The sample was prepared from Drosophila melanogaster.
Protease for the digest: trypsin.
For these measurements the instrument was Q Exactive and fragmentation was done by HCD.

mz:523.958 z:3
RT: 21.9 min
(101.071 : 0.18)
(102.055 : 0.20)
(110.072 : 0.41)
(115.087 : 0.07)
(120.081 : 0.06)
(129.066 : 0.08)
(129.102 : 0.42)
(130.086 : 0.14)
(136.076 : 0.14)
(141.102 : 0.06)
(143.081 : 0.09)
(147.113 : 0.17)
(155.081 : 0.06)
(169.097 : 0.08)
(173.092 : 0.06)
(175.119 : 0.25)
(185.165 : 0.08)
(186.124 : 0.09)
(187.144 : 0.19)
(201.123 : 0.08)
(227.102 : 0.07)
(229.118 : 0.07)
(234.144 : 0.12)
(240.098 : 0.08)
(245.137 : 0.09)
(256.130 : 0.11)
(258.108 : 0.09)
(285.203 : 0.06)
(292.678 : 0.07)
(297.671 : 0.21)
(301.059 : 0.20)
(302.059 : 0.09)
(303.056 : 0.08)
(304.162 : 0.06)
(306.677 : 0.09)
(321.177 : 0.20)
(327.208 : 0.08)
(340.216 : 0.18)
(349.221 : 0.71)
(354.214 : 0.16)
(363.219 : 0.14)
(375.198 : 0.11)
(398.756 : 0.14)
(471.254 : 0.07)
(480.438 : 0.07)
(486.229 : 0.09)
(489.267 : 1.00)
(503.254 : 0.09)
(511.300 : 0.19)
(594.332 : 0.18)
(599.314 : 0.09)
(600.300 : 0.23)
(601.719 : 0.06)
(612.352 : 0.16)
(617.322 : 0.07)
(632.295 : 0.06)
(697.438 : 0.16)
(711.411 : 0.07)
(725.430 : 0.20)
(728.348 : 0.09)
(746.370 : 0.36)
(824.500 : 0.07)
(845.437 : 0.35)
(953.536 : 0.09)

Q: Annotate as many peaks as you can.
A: y_5 (489.267), y_1-18 (129.102), y_7 (746.370), y_8 (845.437), y_6-17 (600.300), b_5-18^2 (297.671), y_3 (321.177), b_6 (725.430), Imm-E (102.055), b_4 (511.300), b_5-18 (594.332), Imm-Q (101.071), y_1 (147.113), b_6-18^2 (354.214), b_5 (612.352), a_6 (697.438), y_1-17 (130.086), b_6^2 (363.219), y_2 (234.144), internal PAS (256.130), b_8 (953.536), internal EQ (258.108), b_5^2 (306.677), y_5^2 (245.137), y_6-18 (599.314), internal VE-28 (201.123), internal PA (169.097), internal EQ-18 (240.098), b_7 (824.500), internal VE (229.118), y_6 (617.322), y_5-18 (471.254), internal PE (227.102), internal PA-28 (141.102), b_2 (285.203)

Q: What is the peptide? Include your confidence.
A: RKPETIVEQPASSK
Assignment confidence: 99%

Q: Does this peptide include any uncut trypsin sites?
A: The enzyme failed to cut after R1, giving a count of 1.